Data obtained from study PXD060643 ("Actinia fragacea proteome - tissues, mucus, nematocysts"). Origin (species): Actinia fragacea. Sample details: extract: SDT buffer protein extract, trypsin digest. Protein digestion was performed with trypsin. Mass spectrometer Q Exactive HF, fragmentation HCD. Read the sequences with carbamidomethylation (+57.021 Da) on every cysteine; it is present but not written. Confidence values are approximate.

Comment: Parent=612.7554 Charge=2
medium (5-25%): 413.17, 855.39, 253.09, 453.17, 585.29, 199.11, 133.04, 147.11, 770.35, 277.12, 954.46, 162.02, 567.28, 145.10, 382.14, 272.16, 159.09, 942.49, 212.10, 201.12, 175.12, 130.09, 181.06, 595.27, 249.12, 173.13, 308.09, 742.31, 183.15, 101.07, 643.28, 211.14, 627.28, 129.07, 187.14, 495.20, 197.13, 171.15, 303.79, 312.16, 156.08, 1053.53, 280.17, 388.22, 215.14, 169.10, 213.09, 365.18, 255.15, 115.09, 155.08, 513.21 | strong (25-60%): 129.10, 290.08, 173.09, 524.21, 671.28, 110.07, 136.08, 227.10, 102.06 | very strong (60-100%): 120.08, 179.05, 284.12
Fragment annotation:
y1+ +C 179.05
y2+ +E 308.09
b2+ +DH 253.09
b3+ +E 382.14
b4+ +A 453.17
b5+ +A 524.21
b6+ +F 671.28
b7+ +V 770.35
y2-H2O+ 290.08
a6+ 643.28
E immonium 102.06
H immonium 110.07
F immonium 120.08
C(cam) immonium 133.04
Candidates, best first:
  DHEAAFVFEC (99%)
PTMs: only the fixed ones
Precursor mass error: +3.7 ppm
Bond coverage: 8 of 9
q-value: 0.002
Precursor neutral mass: 1223.496 Da
Termini: one end was not made by the enzyme
Order not shown by the fragments: D1-H2